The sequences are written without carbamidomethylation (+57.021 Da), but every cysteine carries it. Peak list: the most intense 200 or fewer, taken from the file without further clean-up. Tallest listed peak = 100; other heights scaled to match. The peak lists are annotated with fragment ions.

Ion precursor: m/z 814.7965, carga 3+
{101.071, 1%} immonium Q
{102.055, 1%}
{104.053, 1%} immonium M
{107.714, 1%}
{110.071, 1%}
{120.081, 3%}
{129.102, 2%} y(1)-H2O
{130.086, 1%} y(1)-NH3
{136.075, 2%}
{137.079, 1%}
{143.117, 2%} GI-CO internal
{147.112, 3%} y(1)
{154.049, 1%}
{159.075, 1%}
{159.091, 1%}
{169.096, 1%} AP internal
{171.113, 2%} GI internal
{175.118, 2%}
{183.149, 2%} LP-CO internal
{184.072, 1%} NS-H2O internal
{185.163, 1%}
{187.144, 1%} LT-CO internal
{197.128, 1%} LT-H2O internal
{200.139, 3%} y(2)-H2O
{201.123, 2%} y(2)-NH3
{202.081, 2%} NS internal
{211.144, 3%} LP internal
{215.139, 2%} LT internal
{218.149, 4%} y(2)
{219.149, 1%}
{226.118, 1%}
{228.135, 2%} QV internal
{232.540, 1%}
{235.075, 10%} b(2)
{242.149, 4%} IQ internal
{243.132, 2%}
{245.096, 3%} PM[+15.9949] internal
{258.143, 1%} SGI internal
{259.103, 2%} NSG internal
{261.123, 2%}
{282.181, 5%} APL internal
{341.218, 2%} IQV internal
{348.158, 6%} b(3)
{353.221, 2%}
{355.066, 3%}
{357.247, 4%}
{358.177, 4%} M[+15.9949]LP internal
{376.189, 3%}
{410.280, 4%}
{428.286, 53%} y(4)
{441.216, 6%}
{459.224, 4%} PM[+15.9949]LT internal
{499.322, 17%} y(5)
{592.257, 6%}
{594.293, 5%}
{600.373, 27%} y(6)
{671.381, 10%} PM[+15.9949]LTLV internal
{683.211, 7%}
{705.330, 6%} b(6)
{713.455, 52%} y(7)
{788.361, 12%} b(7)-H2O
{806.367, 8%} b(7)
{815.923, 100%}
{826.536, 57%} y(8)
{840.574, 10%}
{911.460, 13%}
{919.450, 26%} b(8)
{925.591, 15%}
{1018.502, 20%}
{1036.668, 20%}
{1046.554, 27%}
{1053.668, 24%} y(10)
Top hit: SM[+15.9949]LPM[+15.9949]LTLVNSGIQVLLTAPLAK
Confidence: confident
Next best: none
Chemical formula: C109H192N26O32S2; Calculated mass: 2441.3637 Da; Precursor mass error: +1.6 ppm; Intensity explained: 58%; Backbone bonds with an ion: 13 of 22; Observed mass: 2441.368 Da

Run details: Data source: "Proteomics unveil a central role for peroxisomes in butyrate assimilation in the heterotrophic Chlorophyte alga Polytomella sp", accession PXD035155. The sample material stems from Polytomella sp. SAG 198.80. Sample details: strain: SAG 198.80; material: cells; medium: HBP medium with butyrate (1 gC/L); time: exponential growth phase. The protease used was trypsin. Source instrument: Q Exactive HF.